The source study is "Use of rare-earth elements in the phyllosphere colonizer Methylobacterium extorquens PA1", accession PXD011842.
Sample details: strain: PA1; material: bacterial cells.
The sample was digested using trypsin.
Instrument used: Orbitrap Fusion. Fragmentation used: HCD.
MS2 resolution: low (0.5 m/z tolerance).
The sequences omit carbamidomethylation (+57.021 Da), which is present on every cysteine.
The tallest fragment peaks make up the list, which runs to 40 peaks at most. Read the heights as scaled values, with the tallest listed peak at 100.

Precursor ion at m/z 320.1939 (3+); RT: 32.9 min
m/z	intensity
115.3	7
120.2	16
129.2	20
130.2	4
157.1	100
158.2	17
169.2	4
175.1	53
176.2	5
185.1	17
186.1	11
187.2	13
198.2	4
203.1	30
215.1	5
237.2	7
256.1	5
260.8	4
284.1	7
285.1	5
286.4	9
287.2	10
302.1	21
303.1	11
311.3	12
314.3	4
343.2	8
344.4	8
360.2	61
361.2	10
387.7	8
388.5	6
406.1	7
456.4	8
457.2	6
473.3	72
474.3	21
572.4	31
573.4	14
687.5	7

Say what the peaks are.
m/z 175.1: y1 +R
m/z 360.2: y3 +GK
m/z 473.3: y4 +L
m/z 237.2: y4^2
m/z 572.4: y5 +V
m/z 287.2: y5^2
m/z 687.5: y6 +D
m/z 344.4: y6^2
m/z 387.7: y7^2 +S
m/z 185.1: b2 +AL
m/z 343.2: y3-17
m/z 157.1: a2 or y1-18
m/z 314.3: prec-18^3
m/z 361.2: y3 isotope
m/z 474.3: y4 isotope
m/z 573.4: y5 isotope

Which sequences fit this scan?
- ALSDVLGKR (firm, 99%)

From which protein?
NADH-quinone oxidoreductase (nuoG, A0A2N9AWG6), residues 594 to 602.

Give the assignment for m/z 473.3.
It is y4 at m/z 473.3: the last 4 residues (LGKR), charge 1+.

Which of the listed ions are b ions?
b2.

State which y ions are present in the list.
y1, y3, y4, y5, y6 and y7.